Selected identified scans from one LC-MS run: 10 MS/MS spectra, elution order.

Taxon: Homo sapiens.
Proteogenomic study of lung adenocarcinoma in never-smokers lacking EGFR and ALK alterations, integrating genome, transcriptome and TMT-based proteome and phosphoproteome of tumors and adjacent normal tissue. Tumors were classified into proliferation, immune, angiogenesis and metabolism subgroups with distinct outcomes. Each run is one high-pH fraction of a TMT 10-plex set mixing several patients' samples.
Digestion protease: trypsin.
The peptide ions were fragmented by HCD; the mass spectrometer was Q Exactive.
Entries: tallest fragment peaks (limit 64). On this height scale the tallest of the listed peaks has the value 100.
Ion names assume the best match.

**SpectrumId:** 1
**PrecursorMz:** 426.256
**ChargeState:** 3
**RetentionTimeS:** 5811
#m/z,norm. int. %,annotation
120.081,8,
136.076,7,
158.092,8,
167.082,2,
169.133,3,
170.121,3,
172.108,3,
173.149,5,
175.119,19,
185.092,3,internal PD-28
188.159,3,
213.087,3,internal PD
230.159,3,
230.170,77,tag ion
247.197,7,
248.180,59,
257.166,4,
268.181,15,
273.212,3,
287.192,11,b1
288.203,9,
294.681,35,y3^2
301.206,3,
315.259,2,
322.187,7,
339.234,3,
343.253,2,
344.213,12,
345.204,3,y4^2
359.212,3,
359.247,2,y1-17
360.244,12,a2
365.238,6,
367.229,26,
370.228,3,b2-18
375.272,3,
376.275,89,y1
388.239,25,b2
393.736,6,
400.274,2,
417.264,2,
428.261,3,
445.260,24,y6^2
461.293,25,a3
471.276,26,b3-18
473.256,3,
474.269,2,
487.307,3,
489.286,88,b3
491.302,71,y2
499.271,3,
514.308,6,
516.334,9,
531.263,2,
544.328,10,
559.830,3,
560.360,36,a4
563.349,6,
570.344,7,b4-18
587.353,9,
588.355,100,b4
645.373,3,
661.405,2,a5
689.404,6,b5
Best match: [+229.1629]-GTTVTPDK[+229.1629] (high, 99%)
Calculated monoisotopic mass: 1275.7440 Da
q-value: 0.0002
Precursor neutral mass: 1275.746 Da

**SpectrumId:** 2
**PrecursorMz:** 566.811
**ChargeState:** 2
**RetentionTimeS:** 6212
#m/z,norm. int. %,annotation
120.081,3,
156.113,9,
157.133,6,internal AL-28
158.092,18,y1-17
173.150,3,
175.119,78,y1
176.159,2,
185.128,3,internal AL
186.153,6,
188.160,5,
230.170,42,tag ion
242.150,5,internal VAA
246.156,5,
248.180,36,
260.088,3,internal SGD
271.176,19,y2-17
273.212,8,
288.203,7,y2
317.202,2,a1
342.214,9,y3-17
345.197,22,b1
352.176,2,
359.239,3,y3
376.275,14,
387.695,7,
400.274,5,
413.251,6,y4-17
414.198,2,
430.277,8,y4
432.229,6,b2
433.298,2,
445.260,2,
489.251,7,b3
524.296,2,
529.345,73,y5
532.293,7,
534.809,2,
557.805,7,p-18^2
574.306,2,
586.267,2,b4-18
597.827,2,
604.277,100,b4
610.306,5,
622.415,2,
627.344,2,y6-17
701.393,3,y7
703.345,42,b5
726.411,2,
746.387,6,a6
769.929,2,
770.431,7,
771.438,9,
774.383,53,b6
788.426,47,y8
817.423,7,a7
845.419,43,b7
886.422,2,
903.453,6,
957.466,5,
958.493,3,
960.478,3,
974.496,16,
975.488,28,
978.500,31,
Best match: [+229.1629]-DSGDVAALR (high, 99%)
Calculated monoisotopic mass: 1131.6087 Da
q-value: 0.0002
Precursor neutral mass: 1131.607 Da

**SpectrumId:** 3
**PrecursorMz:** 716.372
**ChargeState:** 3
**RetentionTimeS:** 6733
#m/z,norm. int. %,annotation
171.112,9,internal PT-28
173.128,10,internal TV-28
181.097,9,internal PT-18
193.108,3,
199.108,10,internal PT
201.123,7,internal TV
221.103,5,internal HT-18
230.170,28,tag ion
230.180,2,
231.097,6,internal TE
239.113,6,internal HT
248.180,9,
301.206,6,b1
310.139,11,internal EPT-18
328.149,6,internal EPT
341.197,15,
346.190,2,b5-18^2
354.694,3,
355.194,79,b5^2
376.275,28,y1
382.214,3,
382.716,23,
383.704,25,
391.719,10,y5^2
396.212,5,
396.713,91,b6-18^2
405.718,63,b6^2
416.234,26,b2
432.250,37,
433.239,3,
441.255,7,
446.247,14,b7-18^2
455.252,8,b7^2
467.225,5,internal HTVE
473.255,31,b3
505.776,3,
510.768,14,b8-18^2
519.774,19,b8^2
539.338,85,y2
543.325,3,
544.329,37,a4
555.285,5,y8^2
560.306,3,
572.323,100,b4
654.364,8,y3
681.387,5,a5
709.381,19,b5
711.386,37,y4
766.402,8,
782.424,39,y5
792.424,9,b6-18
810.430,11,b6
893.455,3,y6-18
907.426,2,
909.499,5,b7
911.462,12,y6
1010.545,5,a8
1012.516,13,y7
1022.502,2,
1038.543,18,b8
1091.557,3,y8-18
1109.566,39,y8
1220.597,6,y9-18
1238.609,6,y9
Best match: [+229.1629]-ADGVHTVEPTEAGDYK[+229.1629] (high, 99%)
Calculated monoisotopic mass: 2146.0948 Da
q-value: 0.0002
Precursor neutral mass: 2146.094 Da

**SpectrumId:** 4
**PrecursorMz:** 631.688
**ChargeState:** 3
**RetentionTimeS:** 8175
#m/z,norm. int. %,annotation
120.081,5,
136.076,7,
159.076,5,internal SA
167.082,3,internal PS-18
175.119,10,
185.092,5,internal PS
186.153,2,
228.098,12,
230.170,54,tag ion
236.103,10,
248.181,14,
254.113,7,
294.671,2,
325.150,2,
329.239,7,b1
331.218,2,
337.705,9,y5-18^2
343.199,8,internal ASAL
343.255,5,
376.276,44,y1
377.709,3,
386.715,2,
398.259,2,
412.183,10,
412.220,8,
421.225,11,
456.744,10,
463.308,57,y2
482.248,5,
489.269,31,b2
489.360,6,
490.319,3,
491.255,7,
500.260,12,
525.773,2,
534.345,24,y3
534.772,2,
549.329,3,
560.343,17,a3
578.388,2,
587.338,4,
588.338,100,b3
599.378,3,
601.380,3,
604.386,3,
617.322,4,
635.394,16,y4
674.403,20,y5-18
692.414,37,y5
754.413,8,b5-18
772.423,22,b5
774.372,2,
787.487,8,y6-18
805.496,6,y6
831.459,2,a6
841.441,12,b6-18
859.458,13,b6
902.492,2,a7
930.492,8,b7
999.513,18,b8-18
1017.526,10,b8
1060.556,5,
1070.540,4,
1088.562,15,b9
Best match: [+229.1629]-VC[+57.0215]VPSSASALGTASK[+229.1629] (high, 99%)
Calculated monoisotopic mass: 1892.0443 Da
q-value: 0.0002
Precursor neutral mass: 1892.042 Da

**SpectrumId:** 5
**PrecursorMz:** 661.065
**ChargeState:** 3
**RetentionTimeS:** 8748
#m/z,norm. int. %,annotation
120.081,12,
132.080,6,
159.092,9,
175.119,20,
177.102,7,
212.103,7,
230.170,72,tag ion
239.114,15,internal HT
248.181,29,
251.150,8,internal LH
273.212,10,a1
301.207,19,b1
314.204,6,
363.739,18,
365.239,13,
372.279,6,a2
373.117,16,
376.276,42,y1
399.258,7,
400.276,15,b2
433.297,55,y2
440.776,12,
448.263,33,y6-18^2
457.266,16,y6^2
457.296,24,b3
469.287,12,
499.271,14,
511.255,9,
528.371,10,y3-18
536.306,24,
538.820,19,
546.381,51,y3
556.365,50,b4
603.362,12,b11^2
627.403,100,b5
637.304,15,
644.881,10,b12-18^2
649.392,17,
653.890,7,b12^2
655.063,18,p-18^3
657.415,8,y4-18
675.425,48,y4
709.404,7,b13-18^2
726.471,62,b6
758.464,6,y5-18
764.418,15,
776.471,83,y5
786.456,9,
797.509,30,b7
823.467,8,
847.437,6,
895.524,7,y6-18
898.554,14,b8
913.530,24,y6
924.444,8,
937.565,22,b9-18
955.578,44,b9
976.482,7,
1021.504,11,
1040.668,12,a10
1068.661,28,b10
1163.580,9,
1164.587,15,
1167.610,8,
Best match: [+229.1629]-AVGVAVATGLHTELGK[+229.1629] (high, 99%)
Calculated monoisotopic mass: 1980.1774 Da
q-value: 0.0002
Precursor neutral mass: 1980.173 Da

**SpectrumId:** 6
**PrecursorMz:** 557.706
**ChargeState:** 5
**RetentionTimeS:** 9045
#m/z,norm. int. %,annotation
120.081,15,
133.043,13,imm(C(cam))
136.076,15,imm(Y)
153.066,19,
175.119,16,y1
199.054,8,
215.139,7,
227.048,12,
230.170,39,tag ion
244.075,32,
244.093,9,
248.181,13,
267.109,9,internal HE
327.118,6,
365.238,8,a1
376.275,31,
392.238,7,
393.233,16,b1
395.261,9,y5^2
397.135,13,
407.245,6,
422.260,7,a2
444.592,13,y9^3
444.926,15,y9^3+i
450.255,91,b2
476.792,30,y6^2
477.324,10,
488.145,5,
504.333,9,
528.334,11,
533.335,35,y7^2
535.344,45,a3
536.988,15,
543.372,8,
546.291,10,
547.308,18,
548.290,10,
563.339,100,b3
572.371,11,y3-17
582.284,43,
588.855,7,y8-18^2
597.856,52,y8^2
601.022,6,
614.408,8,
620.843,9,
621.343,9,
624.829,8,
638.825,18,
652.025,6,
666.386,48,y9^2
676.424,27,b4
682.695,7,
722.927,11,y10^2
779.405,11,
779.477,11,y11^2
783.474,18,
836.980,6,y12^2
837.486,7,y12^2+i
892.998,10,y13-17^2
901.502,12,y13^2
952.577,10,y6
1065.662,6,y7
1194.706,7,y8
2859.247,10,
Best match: [+229.1629]-YGIIC[+57.0215]M[+15.9949]EDLIHEIYTVGK[+229.1629]R (fairly high, 90%)
Calculated monoisotopic mass: 2783.4756 Da
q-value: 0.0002
Precursor neutral mass: 2783.494 Da

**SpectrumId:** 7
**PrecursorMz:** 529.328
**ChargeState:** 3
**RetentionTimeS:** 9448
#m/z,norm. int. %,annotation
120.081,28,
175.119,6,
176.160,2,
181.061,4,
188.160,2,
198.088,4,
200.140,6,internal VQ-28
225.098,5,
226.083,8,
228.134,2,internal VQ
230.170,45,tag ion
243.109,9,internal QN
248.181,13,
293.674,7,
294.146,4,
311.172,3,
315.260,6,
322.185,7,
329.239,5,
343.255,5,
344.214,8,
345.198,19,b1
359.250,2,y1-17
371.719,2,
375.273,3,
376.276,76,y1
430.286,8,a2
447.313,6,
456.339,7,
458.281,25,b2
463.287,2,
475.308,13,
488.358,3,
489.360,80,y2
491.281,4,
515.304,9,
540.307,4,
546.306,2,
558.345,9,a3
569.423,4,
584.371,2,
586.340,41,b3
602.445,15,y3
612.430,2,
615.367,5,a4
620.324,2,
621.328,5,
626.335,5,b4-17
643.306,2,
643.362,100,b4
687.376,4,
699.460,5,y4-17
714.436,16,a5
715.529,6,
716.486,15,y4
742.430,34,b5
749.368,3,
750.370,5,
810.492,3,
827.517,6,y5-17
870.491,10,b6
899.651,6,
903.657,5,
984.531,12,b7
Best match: [+229.1629]-DLQGVQNLLK[+229.1629] (high, 99%)
Calculated monoisotopic mass: 1584.9605 Da
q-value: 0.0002
Precursor neutral mass: 1584.962 Da

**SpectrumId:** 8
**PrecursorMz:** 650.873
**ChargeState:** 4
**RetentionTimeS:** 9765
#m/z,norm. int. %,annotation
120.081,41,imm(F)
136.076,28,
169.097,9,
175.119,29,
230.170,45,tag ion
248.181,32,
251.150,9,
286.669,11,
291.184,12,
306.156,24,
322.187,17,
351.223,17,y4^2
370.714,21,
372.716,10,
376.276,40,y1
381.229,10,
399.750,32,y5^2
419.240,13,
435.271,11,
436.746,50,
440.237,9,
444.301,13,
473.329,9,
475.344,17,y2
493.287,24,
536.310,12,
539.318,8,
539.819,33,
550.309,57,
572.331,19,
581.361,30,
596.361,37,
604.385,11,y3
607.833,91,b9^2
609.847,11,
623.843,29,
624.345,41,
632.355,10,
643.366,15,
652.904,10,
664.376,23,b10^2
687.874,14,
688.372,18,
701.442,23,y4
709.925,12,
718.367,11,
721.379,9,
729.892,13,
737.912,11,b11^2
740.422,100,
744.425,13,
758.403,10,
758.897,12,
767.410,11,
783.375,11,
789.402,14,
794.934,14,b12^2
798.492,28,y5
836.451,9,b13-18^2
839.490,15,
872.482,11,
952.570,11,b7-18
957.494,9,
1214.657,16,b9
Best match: [+229.1629]-RSGLVVEEDLFNTLPPEVK[+229.1629] (high, 99%)
Calculated monoisotopic mass: 2599.4627 Da
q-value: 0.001
Precursor neutral mass: 2599.463 Da

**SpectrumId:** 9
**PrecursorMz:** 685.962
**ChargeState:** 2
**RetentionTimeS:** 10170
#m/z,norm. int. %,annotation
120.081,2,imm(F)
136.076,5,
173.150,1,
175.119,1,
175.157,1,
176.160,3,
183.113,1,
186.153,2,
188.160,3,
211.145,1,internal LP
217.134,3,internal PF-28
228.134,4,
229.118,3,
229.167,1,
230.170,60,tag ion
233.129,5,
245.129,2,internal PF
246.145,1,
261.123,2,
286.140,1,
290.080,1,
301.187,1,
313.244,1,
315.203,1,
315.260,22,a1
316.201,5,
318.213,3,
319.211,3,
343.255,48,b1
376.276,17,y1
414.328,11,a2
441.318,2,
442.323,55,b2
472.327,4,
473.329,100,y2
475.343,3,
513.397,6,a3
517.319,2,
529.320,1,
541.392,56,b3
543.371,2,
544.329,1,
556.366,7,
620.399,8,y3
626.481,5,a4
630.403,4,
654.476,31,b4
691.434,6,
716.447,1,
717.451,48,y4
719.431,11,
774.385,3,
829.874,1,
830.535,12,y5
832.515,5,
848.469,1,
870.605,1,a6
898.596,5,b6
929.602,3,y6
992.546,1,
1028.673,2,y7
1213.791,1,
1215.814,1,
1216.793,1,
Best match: [+229.1629]-LVVLPFPK[+229.1629] (high, 99%)
Calculated monoisotopic mass: 1369.9103 Da
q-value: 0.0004
Precursor neutral mass: 1369.909 Da

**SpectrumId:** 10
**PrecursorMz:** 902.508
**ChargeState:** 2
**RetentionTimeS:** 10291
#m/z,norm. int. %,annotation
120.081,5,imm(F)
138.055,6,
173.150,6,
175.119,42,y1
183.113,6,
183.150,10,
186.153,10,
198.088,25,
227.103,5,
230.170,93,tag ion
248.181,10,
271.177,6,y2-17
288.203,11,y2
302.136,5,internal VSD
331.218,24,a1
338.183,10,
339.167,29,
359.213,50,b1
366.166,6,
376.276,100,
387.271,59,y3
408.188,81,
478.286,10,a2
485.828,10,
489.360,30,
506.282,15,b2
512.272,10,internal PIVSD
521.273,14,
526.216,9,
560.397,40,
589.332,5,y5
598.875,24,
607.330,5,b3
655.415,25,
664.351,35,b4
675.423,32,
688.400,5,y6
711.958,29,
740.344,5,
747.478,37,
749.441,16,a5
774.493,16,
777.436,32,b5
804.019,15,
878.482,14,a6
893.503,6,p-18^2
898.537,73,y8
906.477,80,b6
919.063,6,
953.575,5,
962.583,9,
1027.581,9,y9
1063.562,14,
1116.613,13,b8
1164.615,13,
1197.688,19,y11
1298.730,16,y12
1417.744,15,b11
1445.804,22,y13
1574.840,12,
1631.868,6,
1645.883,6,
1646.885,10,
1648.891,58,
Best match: [+229.1629]-EFTGLEPIVSDVIR (high, 99%)
Calculated monoisotopic mass: 1802.9981 Da
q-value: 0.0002
Precursor neutral mass: 1803.001 Da